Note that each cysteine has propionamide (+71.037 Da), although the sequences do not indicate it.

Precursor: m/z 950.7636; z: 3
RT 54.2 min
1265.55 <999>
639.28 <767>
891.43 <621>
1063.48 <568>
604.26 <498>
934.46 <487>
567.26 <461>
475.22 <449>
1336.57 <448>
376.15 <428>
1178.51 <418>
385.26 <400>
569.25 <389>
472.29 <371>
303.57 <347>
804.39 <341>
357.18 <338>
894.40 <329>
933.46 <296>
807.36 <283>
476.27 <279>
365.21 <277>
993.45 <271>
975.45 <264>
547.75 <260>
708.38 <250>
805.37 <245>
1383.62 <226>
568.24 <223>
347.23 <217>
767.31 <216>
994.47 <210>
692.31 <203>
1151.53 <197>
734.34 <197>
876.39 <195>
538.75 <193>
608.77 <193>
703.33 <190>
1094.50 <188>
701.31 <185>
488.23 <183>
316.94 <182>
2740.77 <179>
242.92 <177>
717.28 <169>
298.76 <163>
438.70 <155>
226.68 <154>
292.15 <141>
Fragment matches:
385.26: y3 +PLR
472.29: y4 +S
891.43: y8
1063.48: y10 +GD
1178.51: y11 +D
1265.55: y12 +S
1336.57: y13 +A
568.24: b5
639.28: b6 +A
807.36: b8 +PA
894.40: b9 +S
993.45: b10 +V
1094.50: b11 +T
547.75: b11^2
1151.53: b12 +G
701.31: b14^2 +YS
876.39: b9-H2O
438.70: b9-H2O^2
975.45: b10-H2O
488.23: b10-H2O^2
538.75: b11-H2O^2
567.26: b12-H2O^2
1383.62: b14-H2O
692.31: b14-H2O^2
Top hit: HSDVEAPASVTGYSLASDGDSGTCSPLR
Estimated confidence: near certain, 99%
PTMs: only the fixed ones
Elemental formula: C117H184N34O47S
Calculated monoisotopic mass: 2849.2774 Da
Explained intensity: 55%
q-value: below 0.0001
Source protein: Alpha-adducin (ADD1, A0A3Q1MTX3)
Position in protein: 407-434
Order not shown by the fragments: H1-E5, P7-A8, Y13-S14, G19-D20, S21-C24, P26-R28

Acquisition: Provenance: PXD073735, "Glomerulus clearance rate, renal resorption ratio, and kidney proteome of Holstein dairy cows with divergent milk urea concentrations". Organism(s): Bos taurus. Proteolysis: trypsin. The spectra were recorded on Q Exactive HF.